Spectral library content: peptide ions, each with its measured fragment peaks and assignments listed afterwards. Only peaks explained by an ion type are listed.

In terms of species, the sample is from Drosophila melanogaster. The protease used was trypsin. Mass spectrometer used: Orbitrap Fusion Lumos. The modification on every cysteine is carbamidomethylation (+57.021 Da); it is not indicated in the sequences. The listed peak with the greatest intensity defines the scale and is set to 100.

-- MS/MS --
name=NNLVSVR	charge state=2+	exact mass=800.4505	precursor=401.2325
mass/charge,height [%],annotation
687.408,20,y6
573.373,47,y5
460.290,100,y4
361.220,68,y3
342.184,11,b3
257.163,5,y2-NH3
229.093,24,b2
212.065,18,b2-NH3
175.118,27,y1
158.090,6,y1-NH3
87.055,4,a1
Probability correct: 0.99

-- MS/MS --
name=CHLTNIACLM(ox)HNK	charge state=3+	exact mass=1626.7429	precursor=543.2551
mass/charge,height [%],annotation
889.404,38,y7
825.403,23,y7-CH4SO
818.375,65,y6
810.395,19,b7
739.361,41,b6
665.840,19,y11²⁺
626.281,100,b5
609.288,21,y10²⁺
608.267,22,b5-H2O
545.247,17,y4
398.215,13,y3
298.101,20,b2
Probability correct: 0.99

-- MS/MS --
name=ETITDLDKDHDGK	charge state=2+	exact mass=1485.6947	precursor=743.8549
mass/charge,height [%],annotation
1340.619,13,b12
1283.588,21,b11
1265.573,6,b11-H2O
1256.629,42,y11
1143.543,100,y10
1125.526,8,y10-H2O
1042.493,33,y9
1031.496,7,b9
927.461,23,y8
814.375,21,y7
735.359,17,parent-NH3²⁺
699.348,17,y6
679.342,8,y12²⁺
620.308,4,y11-NH3²⁺
571.255,7,y5
563.266,4,y10-H2O²⁺
560.261,5,b5
553.241,4,y5-H2O
542.254,3,b5-H2O
456.224,15,y4
427.218,5,b4-H2O
326.173,10,b3-H2O
319.163,8,y3
231.098,11,b2
213.087,11,b2-H2O
204.134,17,y2
Probability correct: 0.99